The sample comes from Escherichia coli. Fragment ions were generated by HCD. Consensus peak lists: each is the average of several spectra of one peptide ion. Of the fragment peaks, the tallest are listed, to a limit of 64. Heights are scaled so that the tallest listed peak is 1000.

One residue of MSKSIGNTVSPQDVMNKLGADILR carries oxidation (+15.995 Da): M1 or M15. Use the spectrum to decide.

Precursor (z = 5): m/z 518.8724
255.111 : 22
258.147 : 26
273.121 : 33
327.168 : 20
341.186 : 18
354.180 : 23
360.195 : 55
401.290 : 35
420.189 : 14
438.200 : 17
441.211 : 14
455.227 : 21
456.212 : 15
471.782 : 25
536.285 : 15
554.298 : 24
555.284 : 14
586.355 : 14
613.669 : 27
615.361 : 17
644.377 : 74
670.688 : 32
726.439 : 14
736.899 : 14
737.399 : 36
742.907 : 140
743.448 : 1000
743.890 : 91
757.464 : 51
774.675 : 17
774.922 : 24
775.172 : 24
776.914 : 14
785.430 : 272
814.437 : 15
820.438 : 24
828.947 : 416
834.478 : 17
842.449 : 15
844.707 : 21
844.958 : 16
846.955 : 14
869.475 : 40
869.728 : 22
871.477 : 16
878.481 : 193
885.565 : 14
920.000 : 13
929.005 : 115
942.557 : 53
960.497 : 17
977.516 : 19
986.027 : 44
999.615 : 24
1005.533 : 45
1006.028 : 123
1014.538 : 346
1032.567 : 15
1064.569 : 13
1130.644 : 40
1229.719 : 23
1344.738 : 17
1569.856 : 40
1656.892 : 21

The fragment evidence, y(14)++ at 785.430, y(15)++ at 828.947 and y(19)++ at 1014.538, agrees with M1 but not with M15. Localized to M1: M[Oxidation]SKSIGNTVSPQDVMNKLGADILR.

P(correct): 0.99
Explained peaks:
401.290: y(3)+
644.377: y(6)+
757.464: y(7)+
885.565: y(8)+
1130.644: y(10)+
1229.719: y(11)+
615.361: y(11)++
1344.738: y(12)+
736.899: y(13)++
1569.856: y(14)+
785.430: y(14)++
1656.892: y(15)+
828.947: y(15)++
878.481: y(16)++
929.005: y(17)++
986.027: y(18)++
1014.538: y(19)++
776.914: y(14)-NH3++
820.438: y(15)-NH3++
869.475: y(16)-H2O++
920.000: y(17)-H2O++
977.516: y(18)-NH3++
1005.533: y(19)-H2O++
1006.028: y(19)-NH3++
255.111: int. GNT-H2O
258.147: int. SIG
273.121: int. GNT